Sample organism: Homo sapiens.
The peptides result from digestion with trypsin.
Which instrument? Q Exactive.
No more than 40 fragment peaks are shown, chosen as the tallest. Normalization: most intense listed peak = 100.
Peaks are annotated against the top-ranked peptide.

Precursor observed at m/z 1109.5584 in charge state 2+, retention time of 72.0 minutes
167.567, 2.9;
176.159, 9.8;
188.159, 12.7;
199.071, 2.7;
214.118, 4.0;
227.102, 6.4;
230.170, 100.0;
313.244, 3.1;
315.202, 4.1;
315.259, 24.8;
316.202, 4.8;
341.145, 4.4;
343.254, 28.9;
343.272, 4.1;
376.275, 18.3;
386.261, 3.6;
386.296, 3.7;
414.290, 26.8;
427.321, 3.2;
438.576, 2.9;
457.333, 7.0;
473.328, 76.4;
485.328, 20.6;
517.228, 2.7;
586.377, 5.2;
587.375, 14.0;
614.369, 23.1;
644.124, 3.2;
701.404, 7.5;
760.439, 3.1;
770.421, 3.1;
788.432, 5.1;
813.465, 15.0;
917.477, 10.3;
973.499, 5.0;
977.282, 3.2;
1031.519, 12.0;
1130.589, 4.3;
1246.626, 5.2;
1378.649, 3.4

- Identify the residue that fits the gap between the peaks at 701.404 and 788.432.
  The match is serine (S): gap 87.028, residue mass 87.032.

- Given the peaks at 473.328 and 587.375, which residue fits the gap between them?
  Taking the difference yields 114.047, in agreement with asparagine (N), residue mass 114.043.

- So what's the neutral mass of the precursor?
  2217.102 Da, where the mass equals 2 times (m/z − 1.00728).

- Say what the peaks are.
  376.275,y1
473.328,y2
587.375,y3
813.465,y5
973.499,y6
343.254,b1
414.290,b2
485.328,b3
614.369,b4
701.404,b5
788.432,b6
917.477,b7
1031.519,b8
1130.589,b9
770.421,b6-H2O
315.259,a1
386.296,a2
457.333,a3
586.377,a4
760.439,a6
214.118,internal NV
227.102,internal PE
341.145,internal PEN
230.170,tag ion

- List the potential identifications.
  [+229.1629]-IAAESSENVDC[+57.0215]PENPK[+229.1629] [99%]

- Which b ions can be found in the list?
  b1, b2, b3, b4, b5, b6, b7, b8 and b9.

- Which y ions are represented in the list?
  y1, y2, y3, y5 and y6.